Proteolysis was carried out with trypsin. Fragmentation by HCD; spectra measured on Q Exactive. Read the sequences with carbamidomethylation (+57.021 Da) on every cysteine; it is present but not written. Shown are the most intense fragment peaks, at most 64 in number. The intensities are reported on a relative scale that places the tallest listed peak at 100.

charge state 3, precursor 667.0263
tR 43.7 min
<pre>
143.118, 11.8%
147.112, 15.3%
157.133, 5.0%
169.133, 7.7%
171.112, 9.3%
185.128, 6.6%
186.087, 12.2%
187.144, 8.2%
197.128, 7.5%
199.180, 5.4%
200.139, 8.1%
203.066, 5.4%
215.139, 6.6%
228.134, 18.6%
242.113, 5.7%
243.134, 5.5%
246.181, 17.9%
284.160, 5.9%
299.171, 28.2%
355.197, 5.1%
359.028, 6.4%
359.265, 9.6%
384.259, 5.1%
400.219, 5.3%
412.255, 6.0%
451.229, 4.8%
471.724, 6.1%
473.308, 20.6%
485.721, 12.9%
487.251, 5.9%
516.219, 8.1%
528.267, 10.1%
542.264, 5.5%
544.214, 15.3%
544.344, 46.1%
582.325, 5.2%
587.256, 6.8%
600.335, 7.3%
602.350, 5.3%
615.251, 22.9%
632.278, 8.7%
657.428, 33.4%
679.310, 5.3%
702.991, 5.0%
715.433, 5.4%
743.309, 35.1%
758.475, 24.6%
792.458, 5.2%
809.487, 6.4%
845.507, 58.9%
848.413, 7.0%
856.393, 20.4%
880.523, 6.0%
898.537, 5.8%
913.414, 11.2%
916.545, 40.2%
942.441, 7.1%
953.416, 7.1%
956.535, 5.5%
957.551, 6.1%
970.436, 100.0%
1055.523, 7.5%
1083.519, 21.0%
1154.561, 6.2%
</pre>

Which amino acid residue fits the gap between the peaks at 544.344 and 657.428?
The difference is 113.084, which corresponds to leucine or isoleucine (L/I), residue mass 113.084.

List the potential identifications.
{"DSFGHAQLGGLASTLANIVK": 0.99}

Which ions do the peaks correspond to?
143.118 -> LG-CO internal, 147.112 -> y_1, 157.133 -> LA-CO internal, 171.112 -> LG internal, 185.128 -> LA internal, 186.087 -> AN internal, 187.144 -> TL-CO internal, 197.128 -> TL-H2O internal, 200.139 -> NI-CO internal, 203.066 -> b_2, 215.139 -> TL internal, 228.134 -> NI internal, 246.181 -> y_2, 299.171 -> QLG internal, 359.265 -> y_3, 400.219 -> TLAN internal, 412.255 -> LANI internal, 473.308 -> y_4, 485.721 -> b_10^2, 516.219 -> a_5, 542.264 -> b_11^2, 544.214 -> b_5, 544.344 -> y_5, 587.256 -> a_6, 615.251 -> b_6, 657.428 -> y_6, 743.309 -> b_7, 758.475 -> y_7, 845.507 -> y_8, 856.393 -> b_8, 898.537 -> y_9-H2O, 913.414 -> b_9, 916.545 -> y_9, 942.441 -> a_10, 953.416 -> b_10-NH3, 970.436 -> b_10, 1055.523 -> a_11, 1083.519 -> b_11, 1154.561 -> b_12